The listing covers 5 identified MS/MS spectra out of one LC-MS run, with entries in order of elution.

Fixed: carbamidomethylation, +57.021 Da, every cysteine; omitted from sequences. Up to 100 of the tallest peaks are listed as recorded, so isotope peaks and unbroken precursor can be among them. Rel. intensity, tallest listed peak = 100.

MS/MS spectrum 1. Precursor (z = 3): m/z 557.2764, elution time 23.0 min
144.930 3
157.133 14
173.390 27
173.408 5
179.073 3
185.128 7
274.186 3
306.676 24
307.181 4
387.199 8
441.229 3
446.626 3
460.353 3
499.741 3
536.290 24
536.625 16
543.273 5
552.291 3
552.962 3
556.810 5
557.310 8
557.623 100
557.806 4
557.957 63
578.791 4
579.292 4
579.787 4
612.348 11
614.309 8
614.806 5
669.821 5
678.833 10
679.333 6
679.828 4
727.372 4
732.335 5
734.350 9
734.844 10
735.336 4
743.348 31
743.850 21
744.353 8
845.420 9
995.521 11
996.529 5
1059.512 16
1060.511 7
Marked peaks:
a2: 157.133
b2: 185.128
y2: 274.186
y10^2: 543.273
y11^2: 578.791
y11^2 M+1: 579.292
y12^2: 614.309
y12^2 M+1: 614.806
y13-H2O^2: 669.821
y13^2: 678.833
y13^2 M+1: 679.333
y13^2 M+2: 679.828
y14-H2O^2: 734.350
y14-NH3^2: 734.844
y14^2: 743.348
y14^2 M+1: 743.850
y14^2 M+2: 744.353
Leading candidate: ALEEAASHNSSIGEVR
Conf.: 90%
Elemental formula: C68H112N22O27
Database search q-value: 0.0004
Protein: alanine--glyoxylate transaminase (davT2, A0A0D8FY66)
Likely co-fragmented peptide: RM(ox)IEEGLVDPKPDR (3+), giving y3 387.199, y5 612.348, y6 727.372, b6 732.335, b7 845.420, b9 1059.512

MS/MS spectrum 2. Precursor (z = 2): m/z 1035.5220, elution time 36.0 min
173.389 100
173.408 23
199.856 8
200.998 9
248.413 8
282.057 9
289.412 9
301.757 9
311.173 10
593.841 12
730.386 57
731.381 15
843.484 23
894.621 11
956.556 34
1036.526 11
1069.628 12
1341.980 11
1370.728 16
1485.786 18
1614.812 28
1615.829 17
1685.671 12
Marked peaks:
y8: 730.386
y9: 843.484
y10: 956.556
y11: 1069.628
y14: 1370.728
y15: 1485.786
y16: 1614.812
Leading candidate: VEGAVEDDGEILIGGGEGVVR
Conf.: 90%
Elemental formula: C87H144N24O34
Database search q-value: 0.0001
Protein: Trehalose import ATP-binding protein SugC (sugC1, A0A0D8FTS2)

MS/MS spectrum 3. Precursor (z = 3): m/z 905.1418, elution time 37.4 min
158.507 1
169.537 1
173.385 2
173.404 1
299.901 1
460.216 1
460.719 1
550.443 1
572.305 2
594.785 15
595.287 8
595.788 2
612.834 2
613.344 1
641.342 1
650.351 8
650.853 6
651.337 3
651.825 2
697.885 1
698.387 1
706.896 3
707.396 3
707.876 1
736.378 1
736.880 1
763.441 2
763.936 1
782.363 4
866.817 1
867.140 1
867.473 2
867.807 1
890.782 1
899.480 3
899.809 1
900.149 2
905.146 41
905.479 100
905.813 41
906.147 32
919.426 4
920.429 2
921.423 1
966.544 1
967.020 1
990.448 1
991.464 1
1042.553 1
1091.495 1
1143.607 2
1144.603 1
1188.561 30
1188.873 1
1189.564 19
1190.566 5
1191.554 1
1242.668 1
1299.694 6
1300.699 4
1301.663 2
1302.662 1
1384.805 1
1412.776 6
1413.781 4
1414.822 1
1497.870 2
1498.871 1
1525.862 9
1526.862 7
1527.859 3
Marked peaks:
y8^2: 460.216
y8^2 M+1: 460.719
b11^2: 572.305
y11^2: 594.785
y11^2 M+1: 595.287
y11^2 M+2: 595.788
b12-H2O^2: 612.834
b13-H2O^2: 641.342
b13^2: 650.351
b13^2 M+1: 650.853
y12^2: 651.337
b14-H2O^2: 697.885
b14-H2O^2 M+1: 698.387
b14^2: 706.896
b14^2 M+1: 707.396
y13^2: 707.876
y14^2: 736.378
y14^2 M+1: 736.880
b15^2: 763.441
b15^2 M+1: 763.936
y7: 782.363
parent-NH3^3: 899.480
parent-NH3^3 M+1: 899.809
parent-NH3^3 M+2: 900.149
parent^3: 905.146
parent^3 M+1: 905.479
parent^3 M+2: 905.813
parent^3 M+3: 906.147
y8: 919.426
y8 M+1: 920.429
b19^2: 966.544
y9: 990.448
b10: 1042.553
y10: 1091.495
b11: 1143.607
b11 M+1: 1144.603
y11: 1188.561
y11 M+1: 1189.564
y11 M+2: 1190.566
b12: 1242.668
b13: 1299.694
b13 M+1: 1300.699
y12: 1301.663
y12 M+1: 1302.662
b14: 1412.776
b14 M+1: 1413.781
a15: 1497.870
a15 M+1: 1498.871
b15: 1525.862
b15 M+1: 1526.862
b15 M+2: 1527.859
Leading candidate: DTSTIRPLSATVGLIPTAHGSGMFQR
Conf.: 90%
Elemental formula: C117H193N35O37S
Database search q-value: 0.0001
Protein: Polyribonucleotide nucleotidyltransferase (pnp, A0A0D8FYI0)

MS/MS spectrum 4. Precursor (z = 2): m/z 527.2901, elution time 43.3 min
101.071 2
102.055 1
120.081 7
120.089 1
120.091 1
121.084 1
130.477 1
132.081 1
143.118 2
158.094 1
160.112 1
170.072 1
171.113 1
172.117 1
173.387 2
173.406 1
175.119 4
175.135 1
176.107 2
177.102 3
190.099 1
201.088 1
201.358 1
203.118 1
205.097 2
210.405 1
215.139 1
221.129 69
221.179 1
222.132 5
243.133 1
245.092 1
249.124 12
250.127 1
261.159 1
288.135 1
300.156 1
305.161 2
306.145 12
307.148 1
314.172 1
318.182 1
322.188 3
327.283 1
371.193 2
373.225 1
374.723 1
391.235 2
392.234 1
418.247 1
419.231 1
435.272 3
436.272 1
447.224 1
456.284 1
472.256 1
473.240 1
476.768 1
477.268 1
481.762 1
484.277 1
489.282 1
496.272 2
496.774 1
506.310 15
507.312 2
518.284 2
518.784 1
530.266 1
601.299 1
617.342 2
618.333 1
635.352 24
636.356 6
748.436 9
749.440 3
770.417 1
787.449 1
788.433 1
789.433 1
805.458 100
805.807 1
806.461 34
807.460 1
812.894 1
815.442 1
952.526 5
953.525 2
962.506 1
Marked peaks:
immonium E: 102.055
immonium F: 120.081
immonium F M+1: 121.084
int GL-CO: 143.118
y1-NH3: 158.094
int GL: 171.113
int GL M+1: 172.117
y1: 175.119
int FG-CO: 177.102
int EA: 201.088
int FG: 205.097
int LE-CO: 215.139
a2: 221.129
a2 M+1: 222.132
int LE: 243.133
b2: 249.124
b2 M+1: 250.127
int LF: 261.159
b3-H2O: 288.135
int GLE: 300.156
y2-NH3: 305.161
b3: 306.145
b3 M+1: 307.148
int LEA: 314.172
y5^2: 318.182
y2: 322.188
int GLEA: 371.193
y6^2: 374.723
a4: 391.235
y3-NH3: 418.247
b4: 419.231
y3: 435.272
y3 M+1: 436.272
int FGLE: 447.224
y8^2: 476.768
y8^2 M+1: 477.268
y4-NH3: 489.282
y4: 506.310
y4 M+1: 507.312
parent-H2O^2: 518.284
parent-H2O^2 M+1: 518.784
b5-H2O: 530.266
b6-H2O: 601.299
y5-H2O: 617.342
y5: 635.352
y5 M+1: 636.356
y6: 748.436
y6 M+1: 749.440
y7-H2O: 787.449
y7-NH3: 788.433
y7-NH3 M+1: 789.433
y7: 805.458
y7 M+1: 806.461
y7 M+2: 807.460
y8: 952.526
y8 M+1: 953.525
Leading candidate: TFGLEALFR
Conf.: 99%
Elemental formula: C50H76N12O13
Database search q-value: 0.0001
Protein: Pyruvate dehydrogenase E1 component (aceE, A0A0D8FY29)

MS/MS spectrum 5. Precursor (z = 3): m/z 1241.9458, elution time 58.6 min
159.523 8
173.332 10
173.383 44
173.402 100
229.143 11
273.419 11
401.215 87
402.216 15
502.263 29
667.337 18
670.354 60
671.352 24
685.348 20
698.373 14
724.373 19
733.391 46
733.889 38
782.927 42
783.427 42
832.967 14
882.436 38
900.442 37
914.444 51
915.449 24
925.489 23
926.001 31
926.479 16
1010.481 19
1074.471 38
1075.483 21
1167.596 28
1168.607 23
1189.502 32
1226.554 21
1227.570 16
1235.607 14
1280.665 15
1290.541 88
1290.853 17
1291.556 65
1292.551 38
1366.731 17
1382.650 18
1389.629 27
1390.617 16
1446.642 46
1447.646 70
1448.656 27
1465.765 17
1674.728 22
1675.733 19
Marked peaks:
y3: 401.215
y3 M+1: 402.216
y4: 502.263
b8-H2O: 667.337
y6: 670.354
y6 M+1: 671.352
b8: 685.348
b9-H2O: 724.373
b11-H2O: 882.436
b11: 900.442
y8: 914.444
y8 M+1: 915.449
y9: 1074.471
y9 M+1: 1075.483
b14: 1167.596
b14 M+1: 1168.607
y10: 1189.502
y11-CH4SO: 1226.554
b15: 1280.665
y11: 1290.541
y12: 1389.629
y13: 1446.642
y13 M+1: 1447.646
y13 M+2: 1448.656
b17: 1465.765
y15: 1674.728
y15 M+1: 1675.733
Leading candidate: GVGEAGTIGSAPAVINAVVDALSDLGVTDCPM(ox)PATPER
Conf.: 90%
Elemental formula: C157H259N43O57S2
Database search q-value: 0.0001
Protein: Carbon monoxide dehydrogenase large chain (cutL1, A0A0D8FW69)

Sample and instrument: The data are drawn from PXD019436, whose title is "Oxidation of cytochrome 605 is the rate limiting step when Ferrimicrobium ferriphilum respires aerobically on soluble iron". Sample organism: Ferrimicrobium acidiphilum DSM 19497. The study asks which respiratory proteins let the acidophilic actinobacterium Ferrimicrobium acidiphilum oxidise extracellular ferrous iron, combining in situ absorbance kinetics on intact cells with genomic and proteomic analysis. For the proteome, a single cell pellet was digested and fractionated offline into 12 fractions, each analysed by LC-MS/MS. The sample: run type: fraction series; strain: DSM 19497; material: cells; fraction: basic reverse phase fraction 04. Digested with trypsin. Which instrument and fragmentation? Orbitrap Fusion and HCD.